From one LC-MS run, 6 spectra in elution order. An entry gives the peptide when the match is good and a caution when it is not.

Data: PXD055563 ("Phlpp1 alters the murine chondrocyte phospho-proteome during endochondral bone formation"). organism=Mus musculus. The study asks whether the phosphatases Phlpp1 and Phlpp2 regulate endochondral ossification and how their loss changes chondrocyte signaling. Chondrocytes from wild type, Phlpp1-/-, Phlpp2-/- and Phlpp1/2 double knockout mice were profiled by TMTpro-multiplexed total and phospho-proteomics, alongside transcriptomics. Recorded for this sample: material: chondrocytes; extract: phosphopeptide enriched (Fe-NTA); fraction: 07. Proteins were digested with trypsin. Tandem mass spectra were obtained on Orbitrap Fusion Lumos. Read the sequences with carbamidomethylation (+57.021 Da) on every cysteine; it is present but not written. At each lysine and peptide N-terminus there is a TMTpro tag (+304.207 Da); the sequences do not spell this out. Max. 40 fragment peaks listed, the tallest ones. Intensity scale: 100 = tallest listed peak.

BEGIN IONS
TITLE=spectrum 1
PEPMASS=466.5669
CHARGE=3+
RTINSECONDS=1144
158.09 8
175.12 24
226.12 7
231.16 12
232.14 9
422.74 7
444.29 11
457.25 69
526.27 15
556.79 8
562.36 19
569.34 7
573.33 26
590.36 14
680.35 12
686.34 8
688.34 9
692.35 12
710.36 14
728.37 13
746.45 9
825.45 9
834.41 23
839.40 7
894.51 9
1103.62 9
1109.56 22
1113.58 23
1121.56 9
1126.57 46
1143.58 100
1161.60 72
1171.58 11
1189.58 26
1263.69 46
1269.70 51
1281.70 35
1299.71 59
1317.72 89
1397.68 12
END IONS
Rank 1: REPSS[+79.9663]PQGR
Confidence in the match: high
Also possible: none close
Modified residues: phosphorylation on S5; Share of listed intensity explained: 24%; Protein's organism: Mus musculus; Neutral mass: 1396.679 Da; Residues whose order the peaks leave open: P3-S5, P6-Q7
Fragment assignments:
y1-NH3 158.09
y1 175.12
b1 2+ 231.16
y2 232.14
y4 457.25
y5-H3PO4 526.27
a2 562.36
b2-NH3 573.33
b2 590.36
y7-H3PO4 710.36
y8-H3PO4 839.40
p 1397.68

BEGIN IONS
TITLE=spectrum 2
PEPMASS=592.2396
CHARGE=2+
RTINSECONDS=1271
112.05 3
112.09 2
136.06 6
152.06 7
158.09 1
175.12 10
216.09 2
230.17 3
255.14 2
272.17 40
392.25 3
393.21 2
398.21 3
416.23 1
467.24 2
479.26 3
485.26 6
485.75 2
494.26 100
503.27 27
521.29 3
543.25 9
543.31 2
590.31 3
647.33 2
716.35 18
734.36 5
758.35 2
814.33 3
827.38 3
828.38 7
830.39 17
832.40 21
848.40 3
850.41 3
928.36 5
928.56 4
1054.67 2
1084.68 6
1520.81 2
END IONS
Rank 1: SES[+79.9663]GS[+79.9663]PR
Confidence in the match: very high
Also possible: none close
Modified residues: phosphorylation on S3 and phosphorylation on S5; Share of listed intensity explained: 24%; Protein's organism: Mus musculus; Neutral mass: 1182.465 Da; Residues whose order the peaks leave open: S3-S5
Fragment assignments:
R-NH3 immonium 112.09
y1-NH3 158.09
y1 175.12
y2-NH3 255.14
y2 272.17
b1 392.25
y4-H3PO4 398.21
b2 521.29
p-H3PO4 2+ 543.25
b3-H3PO4 590.31
b4-H3PO4 647.33
b5-H3PO4 814.33

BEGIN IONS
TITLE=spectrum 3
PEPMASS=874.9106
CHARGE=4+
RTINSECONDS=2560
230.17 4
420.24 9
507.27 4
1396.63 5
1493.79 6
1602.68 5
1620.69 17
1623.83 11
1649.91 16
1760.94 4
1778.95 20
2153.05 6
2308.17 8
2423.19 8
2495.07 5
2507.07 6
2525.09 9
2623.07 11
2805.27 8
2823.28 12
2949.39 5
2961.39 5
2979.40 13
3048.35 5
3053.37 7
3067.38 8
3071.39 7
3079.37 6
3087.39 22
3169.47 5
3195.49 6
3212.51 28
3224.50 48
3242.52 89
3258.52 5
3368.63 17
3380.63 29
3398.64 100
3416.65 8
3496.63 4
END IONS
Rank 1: DSPS[+79.9663]SSEDREEDEPSSRPVTSQTASK
Confidence in the match: very low
Also possible: DSPSS[+79.9663]SEDREEDEPSSRPVTSQTASK [very low]; DSPSSS[+79.9663]EDREEDEPSSRPVTSQTASK [very low]; DS[+79.9663]PSSSEDREEDEPSSRPVTSQTASK [very low]
Neutral mass: 3495.613 Da
Fragment assignments under the best match:
b1 420.24
b2 507.27
b12-H3PO4 1620.69
y13 1649.91
y14-H2O 1760.94
y14 1778.95
y18 2308.17
y19 2423.19
y25-H3PO4 2979.40
p 3496.63

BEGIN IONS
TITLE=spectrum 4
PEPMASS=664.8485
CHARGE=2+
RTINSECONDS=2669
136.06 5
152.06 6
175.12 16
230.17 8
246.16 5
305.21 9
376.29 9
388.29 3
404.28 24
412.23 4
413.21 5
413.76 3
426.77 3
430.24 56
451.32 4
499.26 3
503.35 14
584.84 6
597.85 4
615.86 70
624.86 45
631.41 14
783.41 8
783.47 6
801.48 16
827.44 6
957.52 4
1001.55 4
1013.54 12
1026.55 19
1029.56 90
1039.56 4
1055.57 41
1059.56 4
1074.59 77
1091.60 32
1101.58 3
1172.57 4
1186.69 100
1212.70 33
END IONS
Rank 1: VVQTS[+79.9663]PSAR
Confidence in the match: very high
Also possible: none close
Modified residues: phosphorylation on S5; Share of listed intensity explained: 32%; Protein's organism: Mus musculus; Neutral mass: 1327.682 Da; Residues whose order the peaks leave open: T4-S5, P6-S7
Fragment assignments:
y1 175.12
y2 246.16
intact tag 305.21
a1 376.29
b1 404.28
y4-H2O 412.23
y4-NH3 413.21
y4 430.24
y5-H3PO4 499.26
b2 503.35
p-H3PO4 2+ 615.86
b3 631.41
b5-H3PO4 801.48
y8-H3PO4 827.44

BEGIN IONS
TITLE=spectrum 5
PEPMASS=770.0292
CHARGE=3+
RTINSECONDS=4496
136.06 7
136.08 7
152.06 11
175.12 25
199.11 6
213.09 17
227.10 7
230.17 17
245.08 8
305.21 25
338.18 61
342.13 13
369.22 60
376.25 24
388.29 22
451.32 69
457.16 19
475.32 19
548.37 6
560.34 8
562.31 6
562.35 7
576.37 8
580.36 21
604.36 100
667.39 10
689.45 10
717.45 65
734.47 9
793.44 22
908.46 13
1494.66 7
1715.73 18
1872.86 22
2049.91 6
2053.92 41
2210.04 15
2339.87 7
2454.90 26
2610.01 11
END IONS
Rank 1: AVEIPDEDEDGS[+79.9663]SEK
Confidence in the match: high
Also possible: none close
Modified residues: phosphorylation on S12; Share of listed intensity explained: 53%; Protein's organism: Mus musculus; Neutral mass: 2307.066 Da; Residues whose order the peaks leave open: P5-S12
Fragment assignments:
int. PD 213.09
int. DE 245.08
intact tag 305.21
int. PDE 342.13
b1 376.25
y1 451.32
int. PDED 457.16
b2 475.32
y2-H2O 562.35
a3 576.37
y2 580.36
b3 604.36
y3 667.39
a4 689.45
b4 717.45
y5-H3PO4 793.44
y6-H3PO4 908.46

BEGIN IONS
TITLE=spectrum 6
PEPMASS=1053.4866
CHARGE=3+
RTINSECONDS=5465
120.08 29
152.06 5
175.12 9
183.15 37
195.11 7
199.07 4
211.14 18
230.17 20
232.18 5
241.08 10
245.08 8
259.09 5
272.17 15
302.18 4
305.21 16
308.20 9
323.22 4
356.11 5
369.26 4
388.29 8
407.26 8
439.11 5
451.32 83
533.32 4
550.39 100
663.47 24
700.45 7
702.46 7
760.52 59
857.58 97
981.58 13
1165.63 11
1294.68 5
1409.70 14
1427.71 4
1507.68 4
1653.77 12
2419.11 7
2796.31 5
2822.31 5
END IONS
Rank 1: LDAQS[+79.9663]LNLSQEDFDRYM[+15.9949]SGQTSPR
Confidence in the match: very low
Also possible: LDAQSLNLSQEDFDRYM[+15.9949]SGQTS[+79.9663]PR [very low]; LDAQSLNLSQEDFDRY[+79.9663]M[+15.9949]SGQTSPR [very low]
Neutral mass: 3157.438 Da
Fragment assignments under the best match:
F immonium 120.08
y1 175.12
y2 272.17
intact tag 305.21
b2 533.32